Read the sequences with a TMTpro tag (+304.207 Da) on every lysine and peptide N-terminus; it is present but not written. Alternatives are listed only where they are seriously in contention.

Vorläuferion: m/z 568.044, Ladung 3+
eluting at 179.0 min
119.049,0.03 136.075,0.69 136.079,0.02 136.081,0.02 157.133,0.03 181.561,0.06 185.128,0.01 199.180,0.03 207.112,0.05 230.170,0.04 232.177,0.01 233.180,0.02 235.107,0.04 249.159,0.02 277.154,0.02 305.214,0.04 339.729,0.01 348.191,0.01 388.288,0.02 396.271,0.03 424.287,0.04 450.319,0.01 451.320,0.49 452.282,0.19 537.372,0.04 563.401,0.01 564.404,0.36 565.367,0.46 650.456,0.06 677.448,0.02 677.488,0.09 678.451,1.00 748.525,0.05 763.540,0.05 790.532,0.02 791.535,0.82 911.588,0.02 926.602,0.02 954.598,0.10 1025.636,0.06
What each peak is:
451.320,y1 +K
564.404,y2 +L
677.488,y3 +L
748.525,y4 +A
911.588,y5 +Y
452.282,b1 +F
565.367,b2 +L
678.451,b3 +L
791.535,b4 +L
954.598,b5 +Y
1025.636,b6 +A
424.287,a1
537.372,a2
650.456,a3
763.540,a4
926.602,a5
157.133,internal-AL-CO
185.128,internal-AL
207.112,internal-YA-CO
235.107,internal-YA
249.159,internal-LY-CO
277.154,internal-LY
348.191,internal-LYA
136.075,imm(Y)
305.214,intact tag
Peptide call: FLLLYALLK
Reliability: 99%
PTMs: only the fixed ones
Chemical formula: C73[13C]14H142N12[15N]4O17
Theoretical neutral mass: 1701.1090 Da
Backbone bonds with an ion: 8 of 8
From protein: Probable ATP-dependent RNA helicase DDX56 (DDX56, Q9NY93)
Stretches of unproven order: none

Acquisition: Species of origin: Homo sapiens. The study develops a plate-based, low-input, 18-plex TMT reactive cysteine profiling platform and uses it to screen electrophile libraries and covalent drugs for cysteine engagement in native human cell proteomes. Compound-treated lysates are labelled with a desthiobiotin iodoacetamide probe, multiplexed with TMT, enriched on streptavidin and analysed by LC-MS/MS. Sample details: strain: HEK293T; material: cell lysate; extract: DBIA-labelled cysteine peptides, streptavidin enrichment. The proteins underwent trypsin digestion. Peptides were fragmented with HCD and the spectra were recorded on Orbitrap Eclipse.